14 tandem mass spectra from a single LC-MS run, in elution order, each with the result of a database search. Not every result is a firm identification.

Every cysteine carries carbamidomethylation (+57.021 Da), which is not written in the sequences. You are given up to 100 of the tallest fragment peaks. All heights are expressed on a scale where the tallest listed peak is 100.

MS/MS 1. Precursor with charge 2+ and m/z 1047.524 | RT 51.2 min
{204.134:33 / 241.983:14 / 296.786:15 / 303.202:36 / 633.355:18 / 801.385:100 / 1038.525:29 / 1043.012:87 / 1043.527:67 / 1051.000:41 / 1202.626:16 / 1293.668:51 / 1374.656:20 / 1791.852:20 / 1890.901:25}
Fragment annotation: 204.134 = y2 +GK | 303.202 = y3 +V | 633.355 = y7 | 1293.668 = y15 | 801.385 = b8 | 1374.656 = b15 | 1791.852 = b20 | 1890.901 = b21 +V | 1038.525 = precursor-H2O^2+
Sequence: NSGATRVN[Deamidated]TATAGTASSGSVVGK
Confidence in the match: toss-up, 55%
Competing matches: N[Deamidated]SGATRVNTATAGTASSGSVVGK, long shot, 5%

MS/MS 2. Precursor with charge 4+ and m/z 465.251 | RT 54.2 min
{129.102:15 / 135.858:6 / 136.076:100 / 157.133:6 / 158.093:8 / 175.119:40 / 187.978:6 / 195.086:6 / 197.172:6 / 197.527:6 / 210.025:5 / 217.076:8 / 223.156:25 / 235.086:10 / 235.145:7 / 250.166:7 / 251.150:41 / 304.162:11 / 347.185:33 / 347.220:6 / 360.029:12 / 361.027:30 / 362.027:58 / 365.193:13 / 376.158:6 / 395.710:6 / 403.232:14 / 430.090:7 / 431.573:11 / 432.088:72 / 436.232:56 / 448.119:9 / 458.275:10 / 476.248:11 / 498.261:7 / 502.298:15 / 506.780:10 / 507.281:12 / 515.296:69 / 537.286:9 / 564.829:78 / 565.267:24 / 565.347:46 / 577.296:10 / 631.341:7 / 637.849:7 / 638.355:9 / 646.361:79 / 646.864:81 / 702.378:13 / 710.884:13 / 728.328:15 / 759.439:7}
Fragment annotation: 175.119 = y1 +R | 304.162 = y2 +E | 403.232 = y3 +V | 502.298 = y4 +V | 631.341 = y5 +E | 759.439 = y6 +K | 458.275 = y7^2+ +R | 515.296 = y8^2+ +N | 564.829 = y9^2+ +V | 646.361 = y10^2+ +Y | 710.884 = y11^2+ +E | 251.150 = b2 +HL | 365.193 = b3 +N | 436.232 = b4 +A | 565.267 = b5 +E | 728.328 = b6 +Y | 158.093 = y1-NH3 | 506.780 = y8-NH3^2+ | 637.849 = y10-NH3^2+ | 702.378 = y11-NH3^2+ | 347.185 = b3-H2O | 223.156 = a2 | 136.076 = imm Y | 507.281 = y8-NH3^2+ iso1 | 638.355 = y10-NH3^2+ iso1 | 646.864 = y10^2+ iso1
Sequence: HLNAEYVNRKEVVER selected as M+2
Confidence in the match: near certain, 99%
Competing matches: none in contention
Chemical formula: C80H130N26O25 | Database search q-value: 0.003

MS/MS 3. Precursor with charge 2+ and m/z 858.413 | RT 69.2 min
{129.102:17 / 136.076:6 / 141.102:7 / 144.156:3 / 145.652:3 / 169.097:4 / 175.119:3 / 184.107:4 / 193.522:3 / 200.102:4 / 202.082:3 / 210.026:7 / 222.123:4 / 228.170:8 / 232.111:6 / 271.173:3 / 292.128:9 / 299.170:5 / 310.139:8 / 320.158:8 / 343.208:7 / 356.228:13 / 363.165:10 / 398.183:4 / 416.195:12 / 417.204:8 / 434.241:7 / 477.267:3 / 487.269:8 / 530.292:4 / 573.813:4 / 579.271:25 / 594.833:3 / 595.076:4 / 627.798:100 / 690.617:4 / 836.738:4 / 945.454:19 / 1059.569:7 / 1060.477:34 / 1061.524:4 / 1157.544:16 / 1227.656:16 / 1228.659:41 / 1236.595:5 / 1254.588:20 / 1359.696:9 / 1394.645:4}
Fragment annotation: 175.119 = y1 +R | 343.208 = y3 +PA | 945.454 = y9 | 1060.477 = y10 +N[Deamidated] | 1157.544 = y11 +P | 579.271 = y11^2+ | 1254.588 = y12 +P | 627.798 = y12^2+ | 320.158 = b3 +VYG | 141.102 = internal AP-CO | 169.097 = internal AP | 200.102 = internal GAA | 292.128 = internal YGA | 310.139 = internal PPN[Deamidated] | 363.165 = internal YGAA | 136.076 = imm Y
Sequence: VYGAAPPN[Deamidated]GTGQMQPAR
Confidence in the match: very likely, 90%
Competing matches: none in contention
Chemical formula: C73H114N22O24S | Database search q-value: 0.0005 | From protein: 30S ribosomal protein S8 (C3747_2g599, A0A2V2XTC2) | Species: Trypanosoma cruzi

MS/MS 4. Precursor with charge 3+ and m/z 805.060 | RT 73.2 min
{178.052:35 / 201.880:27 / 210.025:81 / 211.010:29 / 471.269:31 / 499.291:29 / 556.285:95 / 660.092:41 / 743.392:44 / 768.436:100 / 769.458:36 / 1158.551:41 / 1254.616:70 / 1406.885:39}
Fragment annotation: 471.269 = y4 | 768.436 = y7 +PVT | 1254.616 = y11 | 743.392 = b7 | 1158.551 = b11
Sequence: SGEKEVLPACSPQCTPVTPAQR selected as M+1
Confidence in the match: toss-up, 60%
Competing matches: none in contention

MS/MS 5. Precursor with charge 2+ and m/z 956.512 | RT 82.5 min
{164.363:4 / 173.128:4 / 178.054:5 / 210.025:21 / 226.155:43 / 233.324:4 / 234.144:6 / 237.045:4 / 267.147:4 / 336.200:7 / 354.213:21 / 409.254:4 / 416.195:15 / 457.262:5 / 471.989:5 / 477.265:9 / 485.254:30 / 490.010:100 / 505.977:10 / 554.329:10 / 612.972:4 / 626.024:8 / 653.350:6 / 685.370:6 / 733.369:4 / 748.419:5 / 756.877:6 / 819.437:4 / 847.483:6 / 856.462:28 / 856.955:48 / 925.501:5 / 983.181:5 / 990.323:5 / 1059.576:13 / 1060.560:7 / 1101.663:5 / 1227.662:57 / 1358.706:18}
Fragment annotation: 234.144 = y2 +SK | 477.265 = y5 +AAT | 748.419 = y8 +ATV | 847.483 = y9 +V | 1059.576 = y11 +PD | 1227.662 = y13 +PA | 1358.706 = y14 +M | 856.462 = y17^2+ +PKQ | 554.329 = b5 | 685.370 = b6 +M | 173.128 = a2 | 354.213 = internal PKQ | 485.254 = internal PKQM
Sequence: SIPKQMPAPDVATVAATSK
Confidence in the match: very likely, 90%
Competing matches: none in contention
Chemical formula: C83H142N22O27S | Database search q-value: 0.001

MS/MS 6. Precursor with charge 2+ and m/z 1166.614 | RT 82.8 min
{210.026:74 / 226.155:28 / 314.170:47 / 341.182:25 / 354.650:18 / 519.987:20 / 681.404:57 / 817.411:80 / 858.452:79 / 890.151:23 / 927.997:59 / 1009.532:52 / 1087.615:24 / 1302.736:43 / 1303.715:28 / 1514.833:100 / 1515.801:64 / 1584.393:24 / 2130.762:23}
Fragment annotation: 681.404 = y6 | 1087.615 = y9 +FMK | 1302.736 = y11 +SK | 1514.833 = y13 +PD | 927.997 = y16^2+ +PKD | 1009.532 = y17^2+ +Y | 314.170 = b3 +VVD | 817.411 = b7 | 226.155 = internal PK | 341.182 = internal PKD
Sequence: VVDYPKDPDSKFMKPVNVPR selected as M+1
Confidence in the match: very likely, 90%
Competing matches: none in contention
Chemical formula: C106H167N27O30S | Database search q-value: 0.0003

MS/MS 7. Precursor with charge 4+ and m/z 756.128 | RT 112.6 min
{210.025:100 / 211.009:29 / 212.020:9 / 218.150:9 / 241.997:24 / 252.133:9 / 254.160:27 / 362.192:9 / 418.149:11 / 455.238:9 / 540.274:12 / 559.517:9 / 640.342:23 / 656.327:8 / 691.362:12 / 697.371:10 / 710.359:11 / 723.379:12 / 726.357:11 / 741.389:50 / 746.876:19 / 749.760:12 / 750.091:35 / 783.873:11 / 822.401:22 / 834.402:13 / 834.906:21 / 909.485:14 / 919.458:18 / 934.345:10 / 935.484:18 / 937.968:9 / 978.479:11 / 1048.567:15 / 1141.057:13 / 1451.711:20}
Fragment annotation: 218.150 = y2 +AK | 691.362 = y6 | 822.401 = y7 +M | 935.484 = y8 +L | 1048.567 = y9 +L | 1451.711 = y14 | 726.357 = y14^2+ | 783.873 = y15^2+ +D | 834.402 = y16^2+ +T | 919.458 = y18^2+ +GL | 1141.057 = y23^2+ | 254.160 = b2 +RP | 640.342 = b6 | 741.389 = b7 +T | 909.485 = b9 +PA | 455.238 = b9^2+ | 723.379 = b7-H2O | 362.192 = b7-H2O^2+ | 540.274 = b11-H2O^2+ | 834.906 = y16^2+ iso1
Sequence: RPN[Deamidated]GTITPATSSGLTDGGSAMLLMSEEKAK
Confidence in the match: very likely, 85%
Competing matches: none in contention
Chemical formula: C125H213N35O47S2 | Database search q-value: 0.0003

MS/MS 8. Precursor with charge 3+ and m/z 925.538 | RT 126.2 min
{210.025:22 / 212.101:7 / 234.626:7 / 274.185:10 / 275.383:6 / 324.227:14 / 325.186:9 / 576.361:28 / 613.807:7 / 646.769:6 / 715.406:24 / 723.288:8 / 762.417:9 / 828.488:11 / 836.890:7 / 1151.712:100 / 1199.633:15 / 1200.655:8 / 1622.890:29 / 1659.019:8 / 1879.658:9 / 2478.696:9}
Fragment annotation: 274.185 = y2 +VR | 715.406 = y6 | 828.488 = y7 +L | 1151.712 = y10 +PLL | 576.361 = y10^2+ | 1199.633 = b13 | 762.417 = b16^2+ +PNL | 1622.890 = b17 +V | 212.101 = internal PN | 324.227 = internal PLL | 325.186 = internal PNL
Sequence: ASGTAAVVLRGSEPNLVPLLLPSKEVR selected as M+1
Confidence in the match: toss-up, 60%
Competing matches: none in contention

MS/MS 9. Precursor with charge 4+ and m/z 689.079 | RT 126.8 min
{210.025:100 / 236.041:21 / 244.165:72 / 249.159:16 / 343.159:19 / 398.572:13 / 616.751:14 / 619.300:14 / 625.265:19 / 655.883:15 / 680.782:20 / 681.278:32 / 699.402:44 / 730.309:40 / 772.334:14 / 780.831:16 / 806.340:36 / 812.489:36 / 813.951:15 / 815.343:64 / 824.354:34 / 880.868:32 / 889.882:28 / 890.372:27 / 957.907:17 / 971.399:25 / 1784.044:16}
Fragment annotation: 244.165 = y2 +PK | 699.402 = y6 | 812.489 = y7 +L | 616.751 = b12^2+ | 680.782 = b13^2+ +Q | 730.309 = b14^2+ +V | 780.831 = b15^2+ +T | 824.354 = b16^2+ +S | 889.882 = b17^2+ +M | 971.399 = b18^2+ +Y | 772.334 = b15-NH3^2+ | 815.343 = b16-H2O^2+ | 880.868 = b17-H2O^2+ | 343.159 = internal LND | 681.278 = b13^2+ iso1
Sequence: GFRSDGSTDN[Deamidated]GHQVTSMYLNDLLPK
Confidence in the match: likely, 75%
Competing matches: none in contention

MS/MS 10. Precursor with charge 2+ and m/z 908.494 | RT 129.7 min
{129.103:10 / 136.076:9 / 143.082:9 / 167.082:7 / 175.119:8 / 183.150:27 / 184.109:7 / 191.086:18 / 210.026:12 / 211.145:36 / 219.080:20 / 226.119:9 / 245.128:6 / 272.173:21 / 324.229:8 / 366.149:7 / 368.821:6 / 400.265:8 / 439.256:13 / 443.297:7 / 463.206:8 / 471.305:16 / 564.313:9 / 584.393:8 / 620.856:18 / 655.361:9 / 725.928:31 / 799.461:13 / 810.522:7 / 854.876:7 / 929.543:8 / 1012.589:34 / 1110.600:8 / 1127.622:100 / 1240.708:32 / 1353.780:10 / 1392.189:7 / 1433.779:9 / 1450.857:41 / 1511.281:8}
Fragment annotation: 175.119 = y1 +R | 272.173 = y2 +P | 400.265 = y3 +K | 471.305 = y4 +A | 584.393 = y5 +L | 1012.589 = y9 | 1127.622 = y10 +N[Deamidated] | 564.313 = y10^2+ | 1240.708 = y11 +I | 620.856 = y11^2+ | 1353.780 = y12 +L | 1450.857 = y13 +P | 725.928 = y13^2+ | 799.461 = y14^2+ +F | 219.080 = b2 +SM | 366.149 = b3 +F | 463.206 = b4 +P | 1110.600 = y10-NH3 | 191.086 = a2 | 183.150 = internal PL-CO | 211.145 = internal PL | 245.128 = internal FP | 324.229 = internal PLI | 439.256 = internal PLIN[Deamidated]
Sequence: SMFPLIN[Deamidated]SNNLLAKPR
Confidence in the match: very likely, 95%
Competing matches: none in contention
Chemical formula: C81H134N22O23S | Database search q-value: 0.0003

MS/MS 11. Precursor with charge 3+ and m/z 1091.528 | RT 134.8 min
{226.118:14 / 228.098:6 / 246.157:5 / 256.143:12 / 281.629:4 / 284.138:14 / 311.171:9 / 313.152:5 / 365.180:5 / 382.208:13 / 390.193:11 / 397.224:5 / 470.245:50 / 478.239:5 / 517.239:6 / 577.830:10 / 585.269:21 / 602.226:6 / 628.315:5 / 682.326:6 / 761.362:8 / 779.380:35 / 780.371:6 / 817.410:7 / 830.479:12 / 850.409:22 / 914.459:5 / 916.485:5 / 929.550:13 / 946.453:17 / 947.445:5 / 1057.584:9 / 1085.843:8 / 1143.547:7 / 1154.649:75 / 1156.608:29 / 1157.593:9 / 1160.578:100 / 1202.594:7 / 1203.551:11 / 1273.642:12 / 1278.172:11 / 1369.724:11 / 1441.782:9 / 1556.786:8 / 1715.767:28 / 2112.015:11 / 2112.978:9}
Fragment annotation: 470.245 = y4 | 585.269 = y5 +D | 682.326 = y6 +P | 779.380 = y7 +P | 390.193 = y7^2+ | 850.409 = y8 +A | 1160.578 = y11 +PNV | 1273.642 = y12 +L | 1556.786 = y14 +PW | 1715.767 = b14 | 2112.015 = b17 +PWL | 284.138 = y5-H2O^2+ | 761.362 = y7-H2O | 1143.547 = y11-NH3 | 228.098 = b3-H2O | 517.239 = b6-H2O | 1203.551 = b10-H2O | 1202.594 = b20-H2O^2+ | 226.118 = internal QP | 311.171 = internal PNV | 382.208 = internal PNVA | 397.224 = internal PWL
Sequence: GTSAFAWQWWHTQQPWLPNVAPPDHTGR selected as M+1
Confidence in the match: very likely, 90%
Competing matches: none in contention
Chemical formula: C153H207N43O39 | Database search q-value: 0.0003 | From protein: Uncharacterized protein (C4B63_40g98, A0A2V2VCL5) | Species: Trypanosoma cruzi

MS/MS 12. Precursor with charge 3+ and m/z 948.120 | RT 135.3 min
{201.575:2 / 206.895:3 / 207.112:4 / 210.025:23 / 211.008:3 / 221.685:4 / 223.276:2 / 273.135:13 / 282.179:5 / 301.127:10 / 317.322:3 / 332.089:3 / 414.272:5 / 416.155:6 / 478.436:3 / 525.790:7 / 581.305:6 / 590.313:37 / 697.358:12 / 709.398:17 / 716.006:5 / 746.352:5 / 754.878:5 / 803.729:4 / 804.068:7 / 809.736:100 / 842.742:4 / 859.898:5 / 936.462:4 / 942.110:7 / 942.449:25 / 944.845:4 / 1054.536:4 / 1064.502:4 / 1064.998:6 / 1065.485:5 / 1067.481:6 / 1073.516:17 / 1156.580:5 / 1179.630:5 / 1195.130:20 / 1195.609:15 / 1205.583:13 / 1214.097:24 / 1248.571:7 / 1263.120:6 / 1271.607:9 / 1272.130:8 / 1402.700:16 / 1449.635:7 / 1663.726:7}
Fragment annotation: 709.398 = y7 | 525.790 = y10^2+ +QGR | 1179.630 = y11 +E | 590.313 = y11^2+ | 697.358 = y13^2+ +VD | 754.878 = y14^2+ +D | 1073.516 = y19^2+ | 1214.097 = y22^2+ +PAI | 809.736 = y22^3+ | 1271.607 = y23^2+ +D | 301.127 = b2 +NW | 416.155 = b3 +D | 1054.536 = b9 | 1449.635 = b12 +LE[Cation:Ca]D | 1663.726 = b14 +VD | 1067.481 = b18^2+ | 581.305 = y11-H2O^2+ | 746.352 = y14-NH3^2+ | 1064.502 = y19-H2O^2+ | 1064.998 = y19-NH3^2+ | 1156.580 = y21-H2O^2+ | 1205.583 = y22-NH3^2+ | 1263.120 = y23-NH3^2+ | 273.135 = a2 | 942.110 = precursor-H2O^3+ | 942.449 = precursor-NH3^3+ | 282.179 = internal PAI
Sequence: NWDPAIPLFLEDVDEQGRPPPSVGR with a calcium ion in place of two protons (+37.947 Da) (unlocalised)
Confidence in the match: toss-up, 40%
Competing matches: none in contention

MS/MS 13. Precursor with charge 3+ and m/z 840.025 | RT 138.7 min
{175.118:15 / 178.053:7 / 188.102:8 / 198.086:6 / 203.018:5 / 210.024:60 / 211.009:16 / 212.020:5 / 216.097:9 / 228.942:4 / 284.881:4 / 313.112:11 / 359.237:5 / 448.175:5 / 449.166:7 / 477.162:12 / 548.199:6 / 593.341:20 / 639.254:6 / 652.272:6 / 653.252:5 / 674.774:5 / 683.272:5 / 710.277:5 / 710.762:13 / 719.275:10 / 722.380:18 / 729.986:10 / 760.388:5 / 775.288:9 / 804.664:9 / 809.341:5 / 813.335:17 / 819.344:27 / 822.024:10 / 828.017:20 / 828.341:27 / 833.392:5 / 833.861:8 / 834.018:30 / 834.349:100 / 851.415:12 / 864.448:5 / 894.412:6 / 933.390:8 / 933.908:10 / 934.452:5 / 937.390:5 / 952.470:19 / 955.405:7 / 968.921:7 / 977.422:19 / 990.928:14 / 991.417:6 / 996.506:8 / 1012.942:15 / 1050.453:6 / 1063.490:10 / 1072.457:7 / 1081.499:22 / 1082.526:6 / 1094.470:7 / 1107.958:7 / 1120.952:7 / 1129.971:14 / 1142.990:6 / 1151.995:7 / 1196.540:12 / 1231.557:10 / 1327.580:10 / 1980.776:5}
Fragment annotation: 175.118 = y1 +R | 359.237 = y3 +IA | 593.341 = y5 +SF | 722.380 = y6 +E | 851.415 = y7 +E | 952.470 = y8 +T | 683.272 = y11^2+ +MD[Cation:Ca]E | 933.908 = y16^2+ | 977.422 = y17^2+ +S | 1012.942 = y18^2+ +A | 1094.470 = y19^2+ +Y | 729.986 = y19^3+ | 1151.995 = y20^2+ +D | 216.097 = b2 +QS | 934.452 = y8-H2O | 1063.490 = y9-H2O | 968.921 = y17-NH3^2+ | 1142.990 = y20-H2O^2+ | 198.086 = b2-H2O | 313.112 = b3-H2O | 477.162 = b4-NH3 | 548.199 = b5-NH3 | 188.102 = a2 | 834.018 = precursor-H2O^3+ | 834.349 = precursor-NH3^3+
Sequence: QSDYASSLTTVMDETEESFIAR with a calcium ion in place of two protons (+37.947 Da) (unlocalised)
Confidence in the match: very likely, 90%
Competing matches: none in contention

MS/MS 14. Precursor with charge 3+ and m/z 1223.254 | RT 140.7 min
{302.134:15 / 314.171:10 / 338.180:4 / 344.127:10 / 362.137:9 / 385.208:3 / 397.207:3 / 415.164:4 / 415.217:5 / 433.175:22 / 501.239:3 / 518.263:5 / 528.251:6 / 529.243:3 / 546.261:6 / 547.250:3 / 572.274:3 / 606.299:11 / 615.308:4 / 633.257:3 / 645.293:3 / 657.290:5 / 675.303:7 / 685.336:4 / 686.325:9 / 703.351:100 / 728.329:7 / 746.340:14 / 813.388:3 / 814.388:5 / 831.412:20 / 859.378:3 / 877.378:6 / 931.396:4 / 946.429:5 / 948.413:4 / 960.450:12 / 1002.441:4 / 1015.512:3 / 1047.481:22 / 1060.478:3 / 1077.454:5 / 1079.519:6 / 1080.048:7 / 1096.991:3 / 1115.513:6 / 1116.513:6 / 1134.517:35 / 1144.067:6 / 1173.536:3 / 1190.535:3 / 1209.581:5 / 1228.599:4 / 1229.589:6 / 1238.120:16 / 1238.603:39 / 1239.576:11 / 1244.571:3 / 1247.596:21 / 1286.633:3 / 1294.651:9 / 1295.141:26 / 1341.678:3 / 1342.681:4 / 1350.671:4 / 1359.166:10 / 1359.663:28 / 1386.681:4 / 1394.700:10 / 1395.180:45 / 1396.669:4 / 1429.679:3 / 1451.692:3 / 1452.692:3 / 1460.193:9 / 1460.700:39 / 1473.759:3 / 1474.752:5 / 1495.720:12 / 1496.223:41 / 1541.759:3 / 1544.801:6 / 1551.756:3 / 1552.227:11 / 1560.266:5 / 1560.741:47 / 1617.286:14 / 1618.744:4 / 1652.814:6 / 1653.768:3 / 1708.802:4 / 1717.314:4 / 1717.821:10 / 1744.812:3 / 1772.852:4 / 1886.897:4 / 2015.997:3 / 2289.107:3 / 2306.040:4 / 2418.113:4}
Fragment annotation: 338.180 = y2 +YR | 606.299 = y5 +PGN | 703.351 = y6 +P | 831.412 = y7 +Q | 960.450 = y8 +E | 1047.481 = y9 +S | 1134.517 = y10 +S | 1247.596 = y11 +L | 1473.759 = y13 +LL | 1544.801 = y14 +A | 1015.512 = y18^2+ | 1080.048 = y19^2+ +Q[Deamidated] | 1238.603 = y22^2+ +GME | 1295.141 = y23^2+ +L | 1359.663 = y24^2+ +E | 1395.180 = y25^2+ +A | 1460.700 = y26^2+ +M | 1496.223 = y27^2+ +A | 1560.741 = y28^2+ +E | 1617.286 = y29^2+ +L | 1652.814 = y30^2+ +A | 1717.314 = y31^2+ +E | 362.137 = b3 +MTE | 433.175 = b4 +A | 546.261 = b5 +L | 675.303 = b6 +E | 746.340 = b7 +A | 877.378 = b8 +M | 948.413 = b9 +A | 1077.454 = b10 +E | 1190.535 = b11 +L | 1096.991 = b20^2+ | 2306.040 = b21 +L | 686.325 = y6-NH3 | 814.388 = y7-NH3 | 1116.513 = y10-H2O | 1229.589 = y11-H2O | 615.308 = y11-H2O^2+ | 1342.681 = y12-H2O | 1286.633 = y23-NH3^2+ | 1350.671 = y24-H2O^2+ | 1386.681 = y25-NH3^2+ | 1451.692 = y26-H2O^2+ | 1551.756 = y28-H2O^2+ | 1552.227 = y28-NH3^2+ | 1708.802 = y31-NH3^2+ | 344.127 = b3-H2O | 415.164 = b4-H2O | 528.251 = b5-H2O | 657.290 = b6-H2O | 728.329 = b7-H2O | 859.378 = b8-H2O | 518.263 = a5 | 302.134 = internal TEA | 314.171 = internal EAL | 385.208 = internal ALEA | 415.217 = internal TEAL | 529.243 = internal PPGNY | 1474.752 = y13 iso1 | 1717.821 = y31^2+ iso1
Sequence: MTEALEAMAELGMEQ[Deamidated]AREEALLLSSEQPPGNYR selected as M+2
Confidence in the match: very likely, 90%
Competing matches: none in contention
Chemical formula: C154H249N41O56S3

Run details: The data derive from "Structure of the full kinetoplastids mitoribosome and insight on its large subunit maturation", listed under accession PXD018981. The study's record names Leishmania tarentolae and Trypanosoma cruzi cruzi. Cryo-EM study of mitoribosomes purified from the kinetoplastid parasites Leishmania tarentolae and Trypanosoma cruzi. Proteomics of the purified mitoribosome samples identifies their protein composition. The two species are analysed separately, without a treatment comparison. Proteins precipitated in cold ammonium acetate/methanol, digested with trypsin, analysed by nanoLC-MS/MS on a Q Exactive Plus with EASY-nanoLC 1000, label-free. Peptides were produced with trypsin as the protease.